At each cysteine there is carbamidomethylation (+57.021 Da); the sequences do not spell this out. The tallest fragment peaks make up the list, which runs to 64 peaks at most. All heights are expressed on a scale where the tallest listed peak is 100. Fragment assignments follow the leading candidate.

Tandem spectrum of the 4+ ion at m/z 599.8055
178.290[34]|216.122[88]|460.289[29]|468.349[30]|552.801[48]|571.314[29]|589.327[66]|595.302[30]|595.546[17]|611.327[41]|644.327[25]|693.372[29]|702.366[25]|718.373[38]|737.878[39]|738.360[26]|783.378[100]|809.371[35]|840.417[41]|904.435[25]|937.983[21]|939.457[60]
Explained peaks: 460.289 -> y3 +AK[GG]K, 589.327 -> y4 +E, 718.373 -> y5 +E, 737.878 -> y11(2+), 937.983 -> y15(2+), 809.371 -> b7, 783.378 -> b13(2+), 904.435 -> b15(2+) +LE, 571.314 -> y4-H2O, 595.302 -> precursor-H2O(4+), 595.546 -> precursor-NH3(4+)
Suggested sequence: TKYETDAIQRTEELEEAK[GG]K
ID confidence: good
Mods: a diglycine remnant of ubiquitin on K18
Precursor neutral mass: 2395.193 Da

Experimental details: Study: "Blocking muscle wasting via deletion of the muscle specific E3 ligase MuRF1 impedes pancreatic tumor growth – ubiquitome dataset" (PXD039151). Organism of origin: Mus musculus. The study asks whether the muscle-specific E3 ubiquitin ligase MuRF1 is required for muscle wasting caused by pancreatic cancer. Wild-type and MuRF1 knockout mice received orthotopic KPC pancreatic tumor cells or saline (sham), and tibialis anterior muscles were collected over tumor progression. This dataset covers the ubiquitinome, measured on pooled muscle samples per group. Conditions of this sample: material: tibialis anterior muscle (pooled); extract: diGly (K-ε-GG) ubiquitin remnant peptide enrichment. The digesting enzyme was trypsin. Fragmentation by HCD; spectra measured on Orbitrap Fusion Lumos.